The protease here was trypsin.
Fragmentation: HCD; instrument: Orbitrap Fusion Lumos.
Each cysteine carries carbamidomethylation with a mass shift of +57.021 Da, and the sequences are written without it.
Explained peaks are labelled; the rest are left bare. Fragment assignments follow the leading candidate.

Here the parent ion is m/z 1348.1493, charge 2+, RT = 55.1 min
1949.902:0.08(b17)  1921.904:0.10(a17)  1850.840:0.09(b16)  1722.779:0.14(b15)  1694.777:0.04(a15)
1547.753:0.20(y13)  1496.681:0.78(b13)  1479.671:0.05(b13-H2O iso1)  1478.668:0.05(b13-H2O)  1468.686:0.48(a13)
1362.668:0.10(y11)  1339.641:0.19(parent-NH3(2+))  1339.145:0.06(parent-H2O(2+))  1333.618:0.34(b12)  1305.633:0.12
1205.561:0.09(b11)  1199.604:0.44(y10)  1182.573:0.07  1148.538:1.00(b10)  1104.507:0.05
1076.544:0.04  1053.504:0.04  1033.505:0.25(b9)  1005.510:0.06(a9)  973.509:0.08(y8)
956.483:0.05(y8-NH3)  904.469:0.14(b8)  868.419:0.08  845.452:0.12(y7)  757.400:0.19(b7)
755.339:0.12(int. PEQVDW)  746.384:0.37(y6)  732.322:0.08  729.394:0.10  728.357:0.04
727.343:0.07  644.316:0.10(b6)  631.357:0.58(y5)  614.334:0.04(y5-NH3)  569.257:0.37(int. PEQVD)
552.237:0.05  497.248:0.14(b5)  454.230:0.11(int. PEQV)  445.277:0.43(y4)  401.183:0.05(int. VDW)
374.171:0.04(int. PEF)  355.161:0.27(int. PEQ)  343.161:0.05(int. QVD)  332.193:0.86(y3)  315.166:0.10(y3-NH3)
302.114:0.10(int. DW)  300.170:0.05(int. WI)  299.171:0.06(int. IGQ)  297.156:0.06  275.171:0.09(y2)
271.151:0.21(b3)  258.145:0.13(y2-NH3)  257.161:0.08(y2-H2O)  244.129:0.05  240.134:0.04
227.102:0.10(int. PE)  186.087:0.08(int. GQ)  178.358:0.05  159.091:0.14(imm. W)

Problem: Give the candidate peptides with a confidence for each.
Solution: GGRPEFIFEDGQYPEQVDWIGQK
Probability correct: 0.99